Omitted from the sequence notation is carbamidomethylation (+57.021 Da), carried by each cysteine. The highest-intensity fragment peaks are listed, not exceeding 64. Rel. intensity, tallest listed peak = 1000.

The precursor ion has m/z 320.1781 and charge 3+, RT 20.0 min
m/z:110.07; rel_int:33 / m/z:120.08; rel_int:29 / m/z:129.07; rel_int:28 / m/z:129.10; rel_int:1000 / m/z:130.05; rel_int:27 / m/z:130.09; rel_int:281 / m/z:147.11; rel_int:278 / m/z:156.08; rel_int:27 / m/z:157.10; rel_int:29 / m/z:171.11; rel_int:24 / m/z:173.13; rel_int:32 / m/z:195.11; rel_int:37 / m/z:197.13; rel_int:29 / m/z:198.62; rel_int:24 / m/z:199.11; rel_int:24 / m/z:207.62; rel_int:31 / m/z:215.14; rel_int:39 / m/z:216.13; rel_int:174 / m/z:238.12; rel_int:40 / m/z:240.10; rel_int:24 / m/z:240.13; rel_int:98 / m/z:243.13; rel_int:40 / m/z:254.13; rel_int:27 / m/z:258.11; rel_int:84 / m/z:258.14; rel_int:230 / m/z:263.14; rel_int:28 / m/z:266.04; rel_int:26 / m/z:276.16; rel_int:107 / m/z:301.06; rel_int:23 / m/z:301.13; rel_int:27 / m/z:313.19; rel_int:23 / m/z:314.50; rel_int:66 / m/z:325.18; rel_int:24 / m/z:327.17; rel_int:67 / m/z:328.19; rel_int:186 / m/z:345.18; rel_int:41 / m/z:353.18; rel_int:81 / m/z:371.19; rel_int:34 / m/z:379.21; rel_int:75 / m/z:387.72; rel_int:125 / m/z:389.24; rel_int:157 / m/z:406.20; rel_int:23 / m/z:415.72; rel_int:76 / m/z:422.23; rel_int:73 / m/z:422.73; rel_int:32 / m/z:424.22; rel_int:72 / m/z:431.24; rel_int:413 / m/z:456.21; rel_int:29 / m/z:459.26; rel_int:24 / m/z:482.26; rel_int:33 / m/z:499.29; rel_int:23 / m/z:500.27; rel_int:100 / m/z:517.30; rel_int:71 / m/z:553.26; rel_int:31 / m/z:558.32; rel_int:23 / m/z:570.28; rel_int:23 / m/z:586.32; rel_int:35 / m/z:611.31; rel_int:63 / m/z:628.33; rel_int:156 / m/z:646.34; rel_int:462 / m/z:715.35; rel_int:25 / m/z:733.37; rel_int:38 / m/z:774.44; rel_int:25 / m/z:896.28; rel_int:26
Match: PSKEQLEK [confident]
Mods: none | Monoisotopic mass: 957.5131 Da | Precursor mass error: -0.7 ppm | Cleavages seen: 7 of 7 | Source protein: Partner of Y14 and mago (PYM1, Q9BRP8)
Ion assignments:
y1: 147.11
y2: 276.16
y3: 389.24
y4: 517.30
y5: 646.34
y6: 774.44
y6^2: 387.72
y7^2: 431.24
b3: 313.19
b3^2: 157.10
b5: 570.28
y1-H2O: 129.10
y1-NH3: 130.09
y2-H2O: 258.14
y4-H2O: 499.29
y4-NH3: 500.27
y5-H2O: 628.33
y6-NH3^2: 379.21
y7-H2O^2: 422.23
y7-NH3^2: 422.73
b4-H2O: 424.22
b5-NH3: 553.26
parent-NH3^3: 314.50
internal-LE-CO: 215.14
internal-SK: 216.13
internal-EQ-H2O: 240.10
internal-LE: 243.13
internal-EQ: 258.11
internal-SKE-H2O: 327.17
internal-SKE: 345.18
internal-EQL-H2O: 353.18
internal-EQL: 371.19

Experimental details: The sample derives from Homo sapiens. Fragmentation: HCD.